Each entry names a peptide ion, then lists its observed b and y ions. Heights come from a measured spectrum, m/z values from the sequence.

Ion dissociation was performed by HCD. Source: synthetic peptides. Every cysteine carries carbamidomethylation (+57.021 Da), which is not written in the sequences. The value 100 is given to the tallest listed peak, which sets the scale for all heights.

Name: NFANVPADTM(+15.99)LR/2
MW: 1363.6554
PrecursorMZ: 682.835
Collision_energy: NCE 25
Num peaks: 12
262.119 17 b2
333.156 14 b3
410.205 4 y7^2+
447.199 17 b4
536.286 3 y4
546.267 30 b5
651.313 2 y5
722.350 2 y6
819.403 100 y7
918.471 9 y8
1032.514 14 y9
1103.551 12 y10

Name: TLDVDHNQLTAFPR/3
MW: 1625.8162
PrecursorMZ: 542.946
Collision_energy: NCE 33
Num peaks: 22
175.119 7 y1
215.139 31 b2
272.172 21 y2
330.166 9 b3
398.185 1 b7^2+
419.240 17 y3
462.215 3 b8^2+
490.277 27 y4
542.288 28 y9^2+
591.325 56 y5
599.802 19 y10^2+
649.336 14 y11^2+
704.409 21 y6
706.849 100 y12^2+
763.392 12 y13^2+
795.363 3 b7
832.468 14 y7
923.422 8 b8
946.510 21 y8
1036.506 1 b9
1083.569 3 y9
1198.596 3 y10

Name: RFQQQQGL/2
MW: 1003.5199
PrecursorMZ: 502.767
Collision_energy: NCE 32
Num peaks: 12
132.102 56 y1
189.123 57 y2
280.651 30 b4^2+
304.177 56 b2
317.182 7 y3
344.680 24 b5^2+
432.235 80 b3
437.220 24 b7^2+
560.294 99 b4
688.353 100 b5
816.411 64 b6
873.433 40 b7

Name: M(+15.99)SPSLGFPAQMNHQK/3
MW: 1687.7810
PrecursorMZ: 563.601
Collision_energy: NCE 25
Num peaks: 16
147.113 2 y1
235.075 26 b2
477.235 23 y8^2+
550.769 2 y9^2+
579.280 15 y10^2+
589.265 2 b6
635.822 8 y11^2+
657.314 5 y5
679.338 8 y12^2+
727.864 100 y13^2+
736.333 7 b7
771.380 9 y14^2+
785.372 4 y6
856.409 5 y7
953.462 17 y8
1157.552 2 y10

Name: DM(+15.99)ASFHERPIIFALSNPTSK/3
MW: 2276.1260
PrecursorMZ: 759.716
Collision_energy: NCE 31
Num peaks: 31
147.113 29 y1
234.145 64 y2
263.070 84 b2
334.107 30 b3
335.193 6 y3
421.139 6 b4
432.245 89 y4
495.709 24 b8^2+
544.235 4 b9^2+
546.288 22 y5
600.777 41 b10^2+
633.320 52 y6
657.319 53 b11^2+
705.266 4 b6
722.420 30 y13^2+
730.853 45 b12^2+
746.404 56 y7
766.372 63 b13^2+
786.941 43 y14^2+
817.441 52 y8
822.914 21 b14^2+
855.470 95 y15^2+
866.430 25 b15^2+
923.451 33 b16^2+
929.005 52 y16^2+
964.510 61 y9
972.521 70 y17^2+
1008.039 100 y18^2+
1077.594 19 y10
1287.731 11 y12
1313.631 6 b11

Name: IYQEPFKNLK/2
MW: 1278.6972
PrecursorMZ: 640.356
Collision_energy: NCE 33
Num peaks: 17
147.113 12 y1
260.197 4 y2
277.155 19 b2
373.732 8 y6^2+
374.240 17 y3
405.213 16 b3
502.282 5 y8^2+
534.256 5 b4
583.814 31 y9^2+
649.403 7 y5
746.456 100 y6
875.499 28 y7
906.472 1 b7
1003.557 23 y8
1020.515 7 b8
1133.599 2 b9
1166.620 12 y9

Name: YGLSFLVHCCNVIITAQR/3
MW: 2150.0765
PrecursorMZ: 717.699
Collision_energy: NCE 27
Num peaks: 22
175.119 16 y1
221.092 36 b2
334.176 6 b3
374.215 13 y3
475.262 38 y4
588.346 88 y5
676.300 22 b11^2+
686.335 48 y11^2+
701.430 87 y6
725.834 35 b12^2+
735.869 23 y12^2+
792.411 29 y13^2+
800.499 7 y7
865.945 46 y14^2+
909.461 100 y15^2+
966.003 24 y16^2+
994.514 49 y17^2+
1074.572 5 y9
1234.603 16 y10
1351.592 7 b11
1371.662 5 y11
1450.661 7 b12

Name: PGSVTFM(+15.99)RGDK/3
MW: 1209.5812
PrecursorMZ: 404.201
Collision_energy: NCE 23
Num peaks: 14
147.113 10 y1
155.081 9 b2
242.114 3 b3
341.182 4 b4
385.187 3 y6^2+
435.711 10 y7^2+
442.230 3 b5
485.245 5 y8^2+
528.761 23 y9^2+
532.745 21 b10^2+
557.271 100 y10^2+
622.298 3 y5
769.366 3 y6
870.414 4 y7

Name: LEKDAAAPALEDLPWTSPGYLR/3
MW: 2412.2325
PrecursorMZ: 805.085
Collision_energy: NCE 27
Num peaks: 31
175.119 4 y1
243.134 4 b2
288.203 3 y2
303.174 3 y5^2+
398.714 2 b8^2+
434.232 4 b9^2+
486.256 2 b4
490.774 4 b10^2+
538.780 49 y9^2+
555.295 3 b11^2+
557.293 3 b5
595.322 5 y10^2+
605.341 25 y5
612.809 12 b12^2+
628.330 7 b6
669.351 4 b13^2+
692.373 23 y6
699.367 25 b7
793.420 37 y7
796.420 4 b8
857.944 3 y15^2+
867.457 12 b9
979.500 19 y8
1076.552 100 y9
1109.584 2 b11
1189.636 4 y10
1224.611 16 b12
1304.663 4 y11
1337.695 16 b13
1433.706 2 y12
1434.747 2 b14

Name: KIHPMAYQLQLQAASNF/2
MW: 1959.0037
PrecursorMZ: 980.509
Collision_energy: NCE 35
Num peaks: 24
166.086 15 y1
242.186 9 b2
280.129 38 y2
367.161 14 y3
379.245 100 b3
438.198 6 y4
485.252 49 b8^2+
509.235 6 y5
541.794 48 b9^2+
605.824 66 b10^2+
607.338 14 b5
637.294 5 y6
662.366 37 b11^2+
678.376 27 b6
726.395 17 b12^2+
761.914 17 b13^2+
797.432 7 b14^2+
841.439 34 b7
916.462 3 y16^2+
969.497 59 b8
1082.582 54 b9
1210.640 49 b10
1323.724 19 b11
1451.783 5 b12